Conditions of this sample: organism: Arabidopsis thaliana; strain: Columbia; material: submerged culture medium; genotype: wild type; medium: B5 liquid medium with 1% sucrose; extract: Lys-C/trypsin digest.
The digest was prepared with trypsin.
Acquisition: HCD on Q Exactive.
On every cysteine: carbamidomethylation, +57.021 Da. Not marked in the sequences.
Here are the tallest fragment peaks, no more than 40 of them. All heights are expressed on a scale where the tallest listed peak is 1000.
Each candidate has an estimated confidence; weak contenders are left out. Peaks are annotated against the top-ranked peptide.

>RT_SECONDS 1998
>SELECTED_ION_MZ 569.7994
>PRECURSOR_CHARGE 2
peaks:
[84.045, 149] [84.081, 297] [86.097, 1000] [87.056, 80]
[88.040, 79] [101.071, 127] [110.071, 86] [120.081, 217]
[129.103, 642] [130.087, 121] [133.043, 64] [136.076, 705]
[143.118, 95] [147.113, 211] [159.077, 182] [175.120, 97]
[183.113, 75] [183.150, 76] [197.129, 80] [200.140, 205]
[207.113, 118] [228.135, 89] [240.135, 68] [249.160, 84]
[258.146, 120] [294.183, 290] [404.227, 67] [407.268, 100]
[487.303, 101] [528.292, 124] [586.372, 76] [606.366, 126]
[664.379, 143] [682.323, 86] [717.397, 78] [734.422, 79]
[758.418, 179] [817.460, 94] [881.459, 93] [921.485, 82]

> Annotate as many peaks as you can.
147.113  y1
294.183  y2
606.366  y5
734.422  y6
881.459  y7
159.077  b2
258.146  b3
129.103  y1-18
130.087  y1-17
717.397  y6-17
817.460  y7-64
240.135  b3-18
84.045  Q-17 immonium
84.081  K-17 immonium
86.097  L/I immonium
101.071  Q immonium
120.081  F immonium

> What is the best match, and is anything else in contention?
* TGVM[Oxidation]QALQFK (0.99)